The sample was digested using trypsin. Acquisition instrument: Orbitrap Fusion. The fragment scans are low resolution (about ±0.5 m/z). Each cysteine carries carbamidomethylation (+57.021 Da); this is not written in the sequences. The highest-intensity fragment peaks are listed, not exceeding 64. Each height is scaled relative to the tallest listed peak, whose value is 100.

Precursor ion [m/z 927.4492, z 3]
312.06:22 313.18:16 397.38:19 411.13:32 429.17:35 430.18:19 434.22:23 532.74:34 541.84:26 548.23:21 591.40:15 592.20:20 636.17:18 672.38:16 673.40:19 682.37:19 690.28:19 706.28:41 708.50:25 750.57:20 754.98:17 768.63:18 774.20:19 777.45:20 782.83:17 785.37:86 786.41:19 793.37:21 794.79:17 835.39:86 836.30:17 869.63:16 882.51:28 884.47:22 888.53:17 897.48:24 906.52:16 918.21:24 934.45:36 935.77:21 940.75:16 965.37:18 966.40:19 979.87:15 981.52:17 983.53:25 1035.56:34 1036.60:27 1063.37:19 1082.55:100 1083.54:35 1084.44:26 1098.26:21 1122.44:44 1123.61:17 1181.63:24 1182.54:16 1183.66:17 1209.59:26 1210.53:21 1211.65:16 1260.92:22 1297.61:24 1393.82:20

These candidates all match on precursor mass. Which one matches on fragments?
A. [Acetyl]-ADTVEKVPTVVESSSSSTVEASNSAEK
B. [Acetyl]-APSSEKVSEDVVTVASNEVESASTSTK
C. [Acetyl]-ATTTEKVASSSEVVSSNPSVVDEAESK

Result: A, [Acetyl]-ADTVEKVPTVVESSSSSTVEASNSAEK. b and y ions matched in the spectrum: 16 for A, 1 for B and 5 for C.

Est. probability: 99%
Annotated peaks:
411.13 b4-H2O
429.17 b4
434.22 y4
541.84 b10++
548.23 y5
591.40 b11++
706.28 y7
777.45 b15-H2O++
785.37 b7
835.39 y8
836.30 y8 isotope
882.51 b8
934.45 y9
983.53 b9
1035.56 y10
1036.60 y10 isotope
1082.55 b10
1083.54 b10 isotope
1122.44 y11
1123.61 y11 isotope
1181.63 b11
1182.54 b11 isotope
1209.59 y12
1210.53 y12 isotope